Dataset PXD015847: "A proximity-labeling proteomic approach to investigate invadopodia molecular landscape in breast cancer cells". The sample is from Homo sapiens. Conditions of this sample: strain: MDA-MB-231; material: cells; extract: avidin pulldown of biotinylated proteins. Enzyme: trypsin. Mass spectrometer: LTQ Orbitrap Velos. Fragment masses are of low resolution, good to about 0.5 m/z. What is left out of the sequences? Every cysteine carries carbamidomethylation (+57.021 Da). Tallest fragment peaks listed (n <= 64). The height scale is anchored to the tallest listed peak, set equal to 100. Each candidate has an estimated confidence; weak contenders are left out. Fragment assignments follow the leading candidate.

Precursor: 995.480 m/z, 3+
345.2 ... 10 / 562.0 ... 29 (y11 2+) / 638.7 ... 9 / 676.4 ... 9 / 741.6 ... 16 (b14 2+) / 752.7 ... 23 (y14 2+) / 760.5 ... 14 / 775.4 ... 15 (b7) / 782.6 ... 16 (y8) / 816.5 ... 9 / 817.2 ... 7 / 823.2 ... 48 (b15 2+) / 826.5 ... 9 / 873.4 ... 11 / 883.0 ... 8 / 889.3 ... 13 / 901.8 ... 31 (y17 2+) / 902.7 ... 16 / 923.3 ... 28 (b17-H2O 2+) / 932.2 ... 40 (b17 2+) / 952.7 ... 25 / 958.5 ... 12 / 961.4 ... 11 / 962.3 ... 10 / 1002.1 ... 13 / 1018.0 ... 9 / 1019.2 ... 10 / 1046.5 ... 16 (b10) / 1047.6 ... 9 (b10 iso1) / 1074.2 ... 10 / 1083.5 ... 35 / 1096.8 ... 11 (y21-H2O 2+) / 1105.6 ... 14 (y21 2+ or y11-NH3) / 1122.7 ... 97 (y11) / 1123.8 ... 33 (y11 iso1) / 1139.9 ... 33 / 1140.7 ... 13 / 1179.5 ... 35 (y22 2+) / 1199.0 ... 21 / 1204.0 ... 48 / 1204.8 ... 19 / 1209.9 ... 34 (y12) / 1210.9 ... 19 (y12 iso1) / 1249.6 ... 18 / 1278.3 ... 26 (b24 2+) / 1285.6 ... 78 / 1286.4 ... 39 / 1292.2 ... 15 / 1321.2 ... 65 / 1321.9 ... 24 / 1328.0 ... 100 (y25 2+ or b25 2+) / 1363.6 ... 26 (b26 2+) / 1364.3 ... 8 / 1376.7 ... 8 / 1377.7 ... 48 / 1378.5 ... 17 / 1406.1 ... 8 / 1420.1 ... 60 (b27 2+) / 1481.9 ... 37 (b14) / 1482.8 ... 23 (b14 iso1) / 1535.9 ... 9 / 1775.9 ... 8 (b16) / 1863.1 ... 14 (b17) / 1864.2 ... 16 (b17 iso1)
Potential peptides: {"CIGEGQ[-17.0265]FGDVHQGIYMSPENPALAVAIK": "55%", "CIGEGQFGDVHQ[-17.0265]GIYMSPENPALAVAIK": "10%"}
Observed mass: 2983.418 Da